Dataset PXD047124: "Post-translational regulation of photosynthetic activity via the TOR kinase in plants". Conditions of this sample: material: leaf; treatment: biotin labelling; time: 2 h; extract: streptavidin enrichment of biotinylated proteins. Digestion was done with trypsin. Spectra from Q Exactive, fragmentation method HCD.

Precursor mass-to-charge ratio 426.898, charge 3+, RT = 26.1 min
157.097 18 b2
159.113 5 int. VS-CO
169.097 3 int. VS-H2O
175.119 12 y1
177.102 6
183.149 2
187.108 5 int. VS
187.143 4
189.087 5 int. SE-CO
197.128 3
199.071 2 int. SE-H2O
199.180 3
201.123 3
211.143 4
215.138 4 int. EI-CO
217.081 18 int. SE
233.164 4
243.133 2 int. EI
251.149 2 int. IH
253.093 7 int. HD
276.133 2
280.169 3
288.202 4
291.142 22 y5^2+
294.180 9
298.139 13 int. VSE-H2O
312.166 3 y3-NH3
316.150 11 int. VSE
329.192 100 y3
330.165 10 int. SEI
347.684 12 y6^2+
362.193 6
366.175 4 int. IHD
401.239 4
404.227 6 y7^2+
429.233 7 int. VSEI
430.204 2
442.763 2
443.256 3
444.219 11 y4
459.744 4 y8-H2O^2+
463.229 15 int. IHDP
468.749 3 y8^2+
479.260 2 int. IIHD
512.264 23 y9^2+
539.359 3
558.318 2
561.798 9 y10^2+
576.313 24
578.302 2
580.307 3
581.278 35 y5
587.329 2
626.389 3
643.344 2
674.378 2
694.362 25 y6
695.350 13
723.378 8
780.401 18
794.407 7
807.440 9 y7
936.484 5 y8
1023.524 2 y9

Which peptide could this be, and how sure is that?
GVVSEIIHDPGR
P(correct): 0.99
Close rivals: -

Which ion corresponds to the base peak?
The ion at m/z 329.192 is y3, corresponding to the last 3 residues (PGR), charge 1+.

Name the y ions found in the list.
y1, y3, y4, y5, y6, y7, y8, y9 and y10.

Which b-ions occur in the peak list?
b2.